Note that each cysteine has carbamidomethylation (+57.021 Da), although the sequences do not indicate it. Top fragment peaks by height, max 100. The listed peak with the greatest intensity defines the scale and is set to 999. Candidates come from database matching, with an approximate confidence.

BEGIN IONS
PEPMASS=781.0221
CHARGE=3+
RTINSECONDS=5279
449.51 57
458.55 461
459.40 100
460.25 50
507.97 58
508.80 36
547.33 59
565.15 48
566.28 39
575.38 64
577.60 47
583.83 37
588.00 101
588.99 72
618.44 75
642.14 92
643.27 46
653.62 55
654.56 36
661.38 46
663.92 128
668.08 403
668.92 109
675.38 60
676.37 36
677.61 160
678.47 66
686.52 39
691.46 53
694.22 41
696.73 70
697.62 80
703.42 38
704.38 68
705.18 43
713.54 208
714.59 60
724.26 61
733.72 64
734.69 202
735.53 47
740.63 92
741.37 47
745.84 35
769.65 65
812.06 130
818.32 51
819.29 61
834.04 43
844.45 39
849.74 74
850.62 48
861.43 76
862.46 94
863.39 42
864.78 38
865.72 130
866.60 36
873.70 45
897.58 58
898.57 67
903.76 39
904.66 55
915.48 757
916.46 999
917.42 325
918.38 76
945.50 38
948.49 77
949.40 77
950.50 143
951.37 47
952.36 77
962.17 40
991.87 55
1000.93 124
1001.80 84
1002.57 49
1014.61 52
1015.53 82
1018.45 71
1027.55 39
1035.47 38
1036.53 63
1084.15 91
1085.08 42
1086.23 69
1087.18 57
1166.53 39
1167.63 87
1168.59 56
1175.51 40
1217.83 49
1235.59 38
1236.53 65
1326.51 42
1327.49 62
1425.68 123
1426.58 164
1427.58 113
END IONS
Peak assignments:
y5: 575.38
y8 +PDQ(deam): 916.46
y8++: 458.55
y9 +V: 1015.53
y10 +C: 1175.51
y12++ +SM: 697.62
y13++ +S: 740.63
b5: 547.33
b6 +Q: 675.38
b8 +N(deam)A: 861.43
b9 +S: 948.49
b11 +SM: 1166.53
b12 +C: 1326.51
b12++: 663.92
b13 +V: 1425.68
b13++: 713.54
b20++: 1084.15
y8 M+1: 917.42
Match: GLTFQQN(deam)ASSMCVPDQ(deam)DTAIR
Estimated probability: 0.60
Other possibilities: GLTFQQ(deam)NASSMCVPDQ(deam)DTAIR (prob. 0.15); GLTFQQ(deam)N(deam)ASSMCVPDQDTAIR (prob. 0.05)
Observed mass: 2340.044 Da

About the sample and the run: The sample originates from Homo sapiens. Conditions of this sample: method: Orbitrap Fusion Lumos, trypsin digest, CID. Digestion protease: trypsin. Fragmentation technique: CID. MS2 resolution: low (0.5 m/z tolerance).